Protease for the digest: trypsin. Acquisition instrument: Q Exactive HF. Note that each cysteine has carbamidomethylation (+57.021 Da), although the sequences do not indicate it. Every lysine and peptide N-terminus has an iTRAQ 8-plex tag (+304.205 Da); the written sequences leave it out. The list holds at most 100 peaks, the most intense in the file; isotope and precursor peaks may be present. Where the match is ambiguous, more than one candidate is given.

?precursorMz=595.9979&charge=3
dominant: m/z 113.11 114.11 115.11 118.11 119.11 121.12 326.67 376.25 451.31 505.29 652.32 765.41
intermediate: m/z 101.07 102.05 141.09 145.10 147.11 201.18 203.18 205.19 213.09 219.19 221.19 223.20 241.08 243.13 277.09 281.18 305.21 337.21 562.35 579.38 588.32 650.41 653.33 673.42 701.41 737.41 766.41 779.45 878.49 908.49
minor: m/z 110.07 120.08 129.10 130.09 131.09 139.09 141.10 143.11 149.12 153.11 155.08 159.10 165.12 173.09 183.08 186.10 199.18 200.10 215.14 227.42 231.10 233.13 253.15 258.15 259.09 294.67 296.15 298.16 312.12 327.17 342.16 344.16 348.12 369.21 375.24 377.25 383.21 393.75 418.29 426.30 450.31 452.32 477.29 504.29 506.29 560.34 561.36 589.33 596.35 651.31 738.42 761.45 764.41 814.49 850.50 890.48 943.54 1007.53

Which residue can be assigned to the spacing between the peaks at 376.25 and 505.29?
Measured gap 129.04 versus residue mass 129.04: a match to glutamate (E).

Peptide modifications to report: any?
Reportable modification: yes; oxidation on M3.

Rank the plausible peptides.
AEM[Oxidation]LLEEAQK [0.99]

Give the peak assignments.
451.31: y1 +K | 579.38: y2 +Q | 650.41: y3 +A | 779.45: y4 +E | 908.49: y5 +E | 376.25: b1 +A | 505.29: b2 +E | 652.32: b3 +M[Oxidation] | 765.41: b4 +L | 878.49: b5 +L | 1007.53: b6 +E | 561.36: y2-H2O | 562.35: y2-NH3 | 761.45: y4-H2O | 890.48: y5-H2O | 588.32: b3-CH4SO | 701.41: b4-CH4SO | 814.49: b5-CH4SO | 943.54: b6-CH4SO | 477.29: a2 | 737.41: a4 | 850.50: a5 | 200.10: internal AQ | 231.10: internal EE-CO | 241.08: internal EE-H2O | 243.13: internal LE | 259.09: internal EE | 277.09: internal EM[Oxidation] | 101.07: imm Q | 102.05: imm E | 305.21: intact tag | 113.11: reporter | 114.11: reporter | 115.11: reporter | 118.11: reporter | 119.11: reporter | 121.12: reporter | 377.25: b1 isotope | 452.32: y1 isotope | 506.29: b2 isotope | 589.33: b3-CH4SO isotope | 653.33: b3 isotope | 738.42: a4 isotope | 766.41: b4 isotope

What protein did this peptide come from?
Laminin subunit beta-1 (LAMB1, A0A452G4X2), residues 1627 to 1636 (other genes whose proteins hold it: 1).